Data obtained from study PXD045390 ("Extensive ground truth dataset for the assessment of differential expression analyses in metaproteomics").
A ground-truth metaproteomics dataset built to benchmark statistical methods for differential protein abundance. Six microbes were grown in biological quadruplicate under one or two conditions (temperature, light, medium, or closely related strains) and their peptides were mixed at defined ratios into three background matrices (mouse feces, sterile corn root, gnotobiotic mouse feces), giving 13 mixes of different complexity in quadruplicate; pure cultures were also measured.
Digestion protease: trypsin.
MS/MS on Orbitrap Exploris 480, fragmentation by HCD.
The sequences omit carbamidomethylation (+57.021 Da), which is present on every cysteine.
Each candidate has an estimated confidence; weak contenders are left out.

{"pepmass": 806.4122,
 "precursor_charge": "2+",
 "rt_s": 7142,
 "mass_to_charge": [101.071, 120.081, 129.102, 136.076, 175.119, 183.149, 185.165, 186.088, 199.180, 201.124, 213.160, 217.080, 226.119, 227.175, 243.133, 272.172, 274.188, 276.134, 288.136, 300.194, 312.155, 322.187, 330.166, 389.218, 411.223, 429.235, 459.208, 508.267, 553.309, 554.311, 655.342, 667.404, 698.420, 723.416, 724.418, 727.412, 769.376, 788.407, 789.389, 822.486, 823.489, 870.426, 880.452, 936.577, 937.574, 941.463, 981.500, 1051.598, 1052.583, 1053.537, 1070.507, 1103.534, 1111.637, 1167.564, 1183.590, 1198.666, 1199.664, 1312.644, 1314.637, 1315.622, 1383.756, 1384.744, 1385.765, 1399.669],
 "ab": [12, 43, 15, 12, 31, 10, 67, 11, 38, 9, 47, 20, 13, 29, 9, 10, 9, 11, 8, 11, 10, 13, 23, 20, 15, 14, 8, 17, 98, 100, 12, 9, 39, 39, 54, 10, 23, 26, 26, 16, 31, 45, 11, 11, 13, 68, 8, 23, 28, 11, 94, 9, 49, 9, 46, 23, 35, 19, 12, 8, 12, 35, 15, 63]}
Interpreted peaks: 1070.507 = y8, 941.463 = y7, 185.165 = a2, 1399.669 = y11, 213.160 = b2, 1183.590 = y9, 870.426 = y6, 120.081 = F immonium, 175.119 = y1, 330.166 = internal LSE, 769.376 = y5, 1312.644 = y10, 508.267 = y3, 411.223 = b4-H2O, 429.235 = b4, 322.187 = y2, 655.342 = y4, 300.194 = b3, 312.155 = internal LSE-H2O, 459.208 = internal SELE
Potential peptides:
1. VLSELEATNFWFR (prob. 0.99)
PTMs: none | Elemental formula: C76H110N18O21 | Theoretical neutral mass: 1610.8093 Da | Mass error: +0.3 ppm | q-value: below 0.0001 | Neutral mass: 1610.810 Da | Order not shown by the fragments: V1-L2
Probably mixed in: LPNEDAQSFVFDATSLFDRDK [z=3] - 880.452 = y7, 981.500 = y8, 1167.564 = y10, 1314.637 = y11